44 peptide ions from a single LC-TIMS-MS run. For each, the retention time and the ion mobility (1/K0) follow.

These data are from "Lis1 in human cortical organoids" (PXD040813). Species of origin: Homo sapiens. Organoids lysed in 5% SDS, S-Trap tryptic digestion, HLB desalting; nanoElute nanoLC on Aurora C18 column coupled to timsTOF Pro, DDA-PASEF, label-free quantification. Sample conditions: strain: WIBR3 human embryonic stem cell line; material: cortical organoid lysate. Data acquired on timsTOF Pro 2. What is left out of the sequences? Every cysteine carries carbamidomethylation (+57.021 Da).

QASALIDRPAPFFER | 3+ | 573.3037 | 51.6 min | 0.862
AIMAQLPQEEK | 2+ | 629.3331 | 34.5 min | 0.889
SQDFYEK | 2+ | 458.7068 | 11.6 min | 0.763
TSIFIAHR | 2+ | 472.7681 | 19.9 min | 0.805
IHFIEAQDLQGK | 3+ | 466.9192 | 39.6 min | 0.725
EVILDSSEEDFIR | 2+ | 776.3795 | 57.3 min | 1.031
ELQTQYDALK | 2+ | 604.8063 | 31.0 min | 0.884
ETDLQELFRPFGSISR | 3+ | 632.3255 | 72.8 min | 0.803
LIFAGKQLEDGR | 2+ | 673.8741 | 34.8 min | 0.975
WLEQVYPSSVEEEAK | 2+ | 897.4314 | 54.0 min | 1.054
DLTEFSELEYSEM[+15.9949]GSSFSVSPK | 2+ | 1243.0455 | 70.6 min | 1.214
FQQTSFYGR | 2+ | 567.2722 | 26.6 min | 0.876
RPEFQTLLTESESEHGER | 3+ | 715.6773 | 41.5 min | 0.910
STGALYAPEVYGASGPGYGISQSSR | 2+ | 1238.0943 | 55.6 min | 1.209
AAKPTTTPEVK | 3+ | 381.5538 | 6.8 min | 0.697
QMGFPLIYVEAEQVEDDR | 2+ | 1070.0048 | 79.2 min | 1.167
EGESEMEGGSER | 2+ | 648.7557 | 8.0 min | 0.860
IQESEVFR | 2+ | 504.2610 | 25.5 min | 0.810
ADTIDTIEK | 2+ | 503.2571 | 21.1 min | 0.792
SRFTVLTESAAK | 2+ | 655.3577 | 27.1 min | 0.919
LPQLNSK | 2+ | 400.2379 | 15.9 min | 0.717
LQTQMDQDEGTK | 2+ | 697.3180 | 13.5 min | 0.918
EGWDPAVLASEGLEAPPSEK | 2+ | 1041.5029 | 66.6 min | 1.123
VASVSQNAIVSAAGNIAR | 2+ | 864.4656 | 51.8 min | 1.054
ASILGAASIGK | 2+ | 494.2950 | 44.0 min | 0.819
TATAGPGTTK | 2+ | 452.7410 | 0.1 min | 0.742
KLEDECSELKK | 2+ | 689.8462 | 9.5 min | 0.950
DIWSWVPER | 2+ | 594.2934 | 69.4 min | 0.848
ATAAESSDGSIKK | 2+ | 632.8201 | 4.0 min | 0.919
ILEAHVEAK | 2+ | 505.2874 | 12.8 min | 0.846
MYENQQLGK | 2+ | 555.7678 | 13.7 min | 0.839
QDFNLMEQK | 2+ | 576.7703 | 35.9 min | 0.860
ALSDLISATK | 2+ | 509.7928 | 46.0 min | 0.801
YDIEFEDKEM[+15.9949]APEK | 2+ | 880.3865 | 34.6 min | 1.034
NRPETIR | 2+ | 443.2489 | 3.5 min | 0.774
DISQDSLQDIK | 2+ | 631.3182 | 39.6 min | 0.916
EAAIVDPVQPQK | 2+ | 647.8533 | 32.8 min | 0.912
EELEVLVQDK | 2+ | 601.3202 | 43.4 min | 0.882
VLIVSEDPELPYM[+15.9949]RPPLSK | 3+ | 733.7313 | 57.6 min | 0.885
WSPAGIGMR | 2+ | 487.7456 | 39.3 min | 0.774
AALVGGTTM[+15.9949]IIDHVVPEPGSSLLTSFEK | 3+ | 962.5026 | 83.0 min | 0.975
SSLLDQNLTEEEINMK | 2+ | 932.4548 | 57.9 min | 1.096
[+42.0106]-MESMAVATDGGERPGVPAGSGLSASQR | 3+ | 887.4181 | 54.7 min | 1.109
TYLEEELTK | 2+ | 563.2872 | 36.7 min | 0.848